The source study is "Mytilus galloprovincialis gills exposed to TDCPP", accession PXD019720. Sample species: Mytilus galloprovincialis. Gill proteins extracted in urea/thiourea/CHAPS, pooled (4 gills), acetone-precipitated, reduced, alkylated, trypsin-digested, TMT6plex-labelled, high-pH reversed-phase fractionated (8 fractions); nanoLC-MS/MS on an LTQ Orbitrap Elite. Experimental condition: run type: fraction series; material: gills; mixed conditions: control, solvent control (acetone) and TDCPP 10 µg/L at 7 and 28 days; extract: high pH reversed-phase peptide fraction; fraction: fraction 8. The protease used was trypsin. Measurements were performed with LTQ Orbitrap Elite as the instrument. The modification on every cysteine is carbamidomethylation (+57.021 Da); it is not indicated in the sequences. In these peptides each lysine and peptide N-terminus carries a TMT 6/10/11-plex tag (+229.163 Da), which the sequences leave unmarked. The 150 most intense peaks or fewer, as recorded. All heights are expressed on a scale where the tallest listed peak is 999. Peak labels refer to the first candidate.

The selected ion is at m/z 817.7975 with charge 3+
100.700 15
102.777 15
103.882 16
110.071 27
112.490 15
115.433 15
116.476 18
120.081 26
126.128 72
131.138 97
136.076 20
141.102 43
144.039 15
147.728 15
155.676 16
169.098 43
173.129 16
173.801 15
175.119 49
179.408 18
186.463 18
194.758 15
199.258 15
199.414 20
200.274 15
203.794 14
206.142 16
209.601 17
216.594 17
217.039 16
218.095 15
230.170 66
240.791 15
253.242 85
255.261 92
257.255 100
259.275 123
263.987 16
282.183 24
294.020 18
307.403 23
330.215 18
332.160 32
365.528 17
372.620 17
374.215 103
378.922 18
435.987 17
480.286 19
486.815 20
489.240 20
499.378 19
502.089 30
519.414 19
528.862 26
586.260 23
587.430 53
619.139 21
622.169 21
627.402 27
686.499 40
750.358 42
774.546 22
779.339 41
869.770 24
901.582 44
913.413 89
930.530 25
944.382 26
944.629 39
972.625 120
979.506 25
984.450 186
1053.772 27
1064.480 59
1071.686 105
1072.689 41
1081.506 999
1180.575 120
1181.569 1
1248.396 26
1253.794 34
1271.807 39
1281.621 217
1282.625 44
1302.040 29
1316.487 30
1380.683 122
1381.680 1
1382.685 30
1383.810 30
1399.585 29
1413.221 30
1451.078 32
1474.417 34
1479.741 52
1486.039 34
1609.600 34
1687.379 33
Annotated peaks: 120.08 = immonium F, 126.13 = reporter, 131.14 = reporter, 136.08 = immonium Y, 141.10 = internal PA-CO, 169.10 = internal PA, 175.12 = y_1, 230.17 = cleaved tag, 332.16 = internal PAY, 374.22 = y_3, 486.82 = b_5(2+), 489.24 = y_4, 586.26 = y_5-NH3, 587.43 = b_1, 627.40 = b_8-H2O(2+), 686.50 = b_2, 750.36 = y_6, 901.58 = b_4, 913.41 = y_7, 944.63 = a_5, 972.63 = b_5, 984.45 = y_8, 1064.48 = y_9-NH3, 1071.69 = b_6, 1072.69 = b_6 iso1, 1081.51 = y_9, 1180.58 = y_10, 1181.57 = y_10 iso1, 1253.79 = b_8-H2O, 1271.81 = b_8, 1281.62 = y_11, 1282.63 = y_11 iso1, 1380.68 = y_12, 1381.68 = y_12 iso1, 1479.74 = y_13
Suggested sequence: KVTNAVVTVPAYFNDAQR
Conf.: 99%
Mods: only the fixed ones
Molecular formula: C105[13C]8H181N27[15N]2O31
Mass error: +0.8 ppm
Intensity explained: 65%
Backbone bonds with an ion: 14 of 17
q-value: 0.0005
Measured neutral mass: 2450.371 Da